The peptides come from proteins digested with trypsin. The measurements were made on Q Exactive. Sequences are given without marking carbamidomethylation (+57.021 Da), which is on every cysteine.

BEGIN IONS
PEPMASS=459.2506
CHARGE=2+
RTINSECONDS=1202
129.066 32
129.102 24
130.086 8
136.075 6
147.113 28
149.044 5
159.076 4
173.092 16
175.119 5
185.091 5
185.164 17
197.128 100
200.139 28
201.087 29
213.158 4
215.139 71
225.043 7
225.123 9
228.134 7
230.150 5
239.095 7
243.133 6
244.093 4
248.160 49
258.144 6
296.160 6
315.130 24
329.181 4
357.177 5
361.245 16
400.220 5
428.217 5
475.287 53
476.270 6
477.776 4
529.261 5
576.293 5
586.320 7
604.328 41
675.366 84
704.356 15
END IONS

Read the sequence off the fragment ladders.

The neutral mass is 916.487 Da for the 2+ precursor at m/z 459.2506.

y ladder, read from the C-terminal end, beginning with water plus a proton (19.018):
y1 147.113: +128.095 = K
y2 248.160: +101.047 = T
y3 361.245: +113.085 = L/I
y4 475.287: +114.042 = N
y5 604.328: +129.041 = E
y6 675.366: +71.038 = A
Going from the last y ion to the whole peptide (MH+): 242.13 = maybe E + L/I, or K + N; order not shown

Partial sequence: (242.13 Da)AENLTK. Leu and Ile weigh the same, so both are written L.

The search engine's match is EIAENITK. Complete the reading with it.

EI accounts for the 242.13 gap (calc. 242.127).
Its calculated mass is 916.487 Da, and the precursor gives 916.487.

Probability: 99%
Labelled peaks: 675.37 y(6), 215.14 a(2), 475.29 y(4), 248.16 y(2), 604.33 y(5), 201.09 internal AE, 200.14 internal NI-CO, 147.11 y(1), 315.13 internal AEN, 129.10 y(1)-H2O, 361.25 y(3), 173.09 internal AE-CO, 225.12 b(2)-H2O, 130.09 y(1)-NH3, 586.32 y(5)-H2O, 228.13 internal NI, 296.16 b(3)-H2O, 243.13 b(2), 428.22 internal IAEN, 230.15 y(2)-H2O, 357.18 internal ENI, 329.18 y(6)-H2O²⁺, 244.09 internal EN